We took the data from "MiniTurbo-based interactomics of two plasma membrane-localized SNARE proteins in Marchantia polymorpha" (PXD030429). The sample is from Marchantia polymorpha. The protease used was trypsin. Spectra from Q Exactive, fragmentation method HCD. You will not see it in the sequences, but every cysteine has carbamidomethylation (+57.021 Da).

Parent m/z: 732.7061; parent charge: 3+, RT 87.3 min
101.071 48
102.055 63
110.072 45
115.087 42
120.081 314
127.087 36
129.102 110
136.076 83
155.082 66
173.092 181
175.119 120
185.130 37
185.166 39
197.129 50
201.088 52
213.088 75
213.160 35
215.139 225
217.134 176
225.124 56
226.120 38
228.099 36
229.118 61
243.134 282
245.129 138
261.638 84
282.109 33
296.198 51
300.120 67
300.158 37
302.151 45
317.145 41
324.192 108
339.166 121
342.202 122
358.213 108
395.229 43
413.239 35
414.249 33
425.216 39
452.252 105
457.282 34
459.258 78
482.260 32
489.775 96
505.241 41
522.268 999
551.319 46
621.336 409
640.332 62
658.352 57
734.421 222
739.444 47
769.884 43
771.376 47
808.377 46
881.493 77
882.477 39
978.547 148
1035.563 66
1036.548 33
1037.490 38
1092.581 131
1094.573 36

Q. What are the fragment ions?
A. y1+ 175.119, y3+ 425.216, y4+ 522.268, y4++ 261.638, y5+ 621.336, y6+ 734.421, y7+ 881.493, y8+ 978.547, y8++ 489.775, y9+ 1035.563, y10+ 1092.581, y14++ 769.884, b2+ 243.134, b3+ 342.202, b4+ 413.239, b7+ 658.352, y4-NH3+ 505.241, b2-H2O+ 225.124, b3-H2O+ 324.192, b4-H2O+ 395.229, b5-H2O+ 482.260, b7-H2O+ 640.332, a1+ 102.055, a2+ 215.139, internal GP-CO 127.087, internal GP 155.082, internal LV-CO 185.166, internal VP 197.129, internal PD 213.088, internal LV 213.160, internal PF-CO 217.134, internal PF 245.129, internal PDS-H2O 282.109, internal PDS 300.120, internal GPF 302.151, internal ASGT 317.145, internal PFL 358.213, internal PFLV 457.282, F immonium 120.081, Y immonium 136.076

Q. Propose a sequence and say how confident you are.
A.
  ELVASGTPDSFGGPFLVPSYR (0.99)

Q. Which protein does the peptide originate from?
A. 33 kDa subunit of oxygen evolving system of photosystem II (AXG93_4295s1910, A0A176WD99), residues 214 to 234.

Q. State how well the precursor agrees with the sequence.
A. +3.0 ppm, based on a calculated m/z of 732.7039.